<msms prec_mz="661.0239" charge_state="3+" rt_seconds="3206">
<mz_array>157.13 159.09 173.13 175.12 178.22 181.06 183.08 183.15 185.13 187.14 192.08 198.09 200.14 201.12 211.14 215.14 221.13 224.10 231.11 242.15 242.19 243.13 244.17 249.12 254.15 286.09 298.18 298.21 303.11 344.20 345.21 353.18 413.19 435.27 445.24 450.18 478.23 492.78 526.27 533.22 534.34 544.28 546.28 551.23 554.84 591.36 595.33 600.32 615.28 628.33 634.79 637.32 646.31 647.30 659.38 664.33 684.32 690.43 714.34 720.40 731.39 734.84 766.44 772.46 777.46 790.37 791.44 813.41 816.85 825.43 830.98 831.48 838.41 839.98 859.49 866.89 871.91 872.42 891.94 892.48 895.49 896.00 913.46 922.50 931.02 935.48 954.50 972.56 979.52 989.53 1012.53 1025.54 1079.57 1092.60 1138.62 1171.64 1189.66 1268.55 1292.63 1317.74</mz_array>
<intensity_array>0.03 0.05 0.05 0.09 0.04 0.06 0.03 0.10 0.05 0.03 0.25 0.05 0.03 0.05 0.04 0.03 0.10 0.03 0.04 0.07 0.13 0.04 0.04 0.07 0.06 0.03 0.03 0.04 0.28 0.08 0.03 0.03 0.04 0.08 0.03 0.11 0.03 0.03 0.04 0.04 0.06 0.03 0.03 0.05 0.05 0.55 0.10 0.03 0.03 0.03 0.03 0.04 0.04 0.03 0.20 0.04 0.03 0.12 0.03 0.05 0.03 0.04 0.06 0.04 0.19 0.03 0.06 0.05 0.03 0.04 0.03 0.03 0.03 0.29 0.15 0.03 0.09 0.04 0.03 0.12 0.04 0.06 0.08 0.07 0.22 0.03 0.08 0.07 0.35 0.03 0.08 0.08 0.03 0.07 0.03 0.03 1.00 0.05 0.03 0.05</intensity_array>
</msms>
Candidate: C[Propionamide]QFTLKPISDSVGVFLR
Conf.: 75%
Competing matches: none found
Fragment annotation: internal IS-CO 173.13 | y1 175.12 | internal PI-CO 183.15 | internal TL-CO 187.14 | internal IS 201.12 | internal PI 211.14 | internal TL 215.14 | internal FT-CO 221.13 | internal FT-H2O 231.11 | internal LK 242.19 | internal FT 249.12 | b2-NH3 286.09 | internal PIS 298.18 | b2 303.11 | y3 435.27 | b7²⁺ 445.24 | b3 450.18 | b8-H2O²⁺ 492.78 | b4-H2O 533.22 | y4 534.34 | b4 551.23 | y5 591.36 | y11²⁺ 595.33 | b11-H2O²⁺ 637.32 | b11²⁺ 646.31 | y12²⁺ 659.38 | y6 690.43 | y14²⁺ 766.44 | y7 777.46 | y15-H2O²⁺ 830.98 | y15-NH3²⁺ 831.48 | y15²⁺ 839.98 | b7-NH3 872.42 | y8 892.48 | y16-NH3²⁺ 895.49 | y16-NH3²⁺ iso1 896.00 | y9 979.52 | y10 1092.60 | y11-H2O 1171.64 | y11 1189.66 | y12 1317.74

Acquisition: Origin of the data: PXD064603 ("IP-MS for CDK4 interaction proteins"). The sample is from Homo sapiens. Recorded for this sample: strain: HEK-293T; material: cells; genotype: Flag empty vector; treatment: anti-Flag immunoprecipitation; time: 48 h after transfection; extract: Flag M2-agarose pull-down, SDS-PAGE. The protein sample was treated with trypsin for digestion. Note that the data were acquired on Orbitrap Fusion Lumos with HCD fragmentation.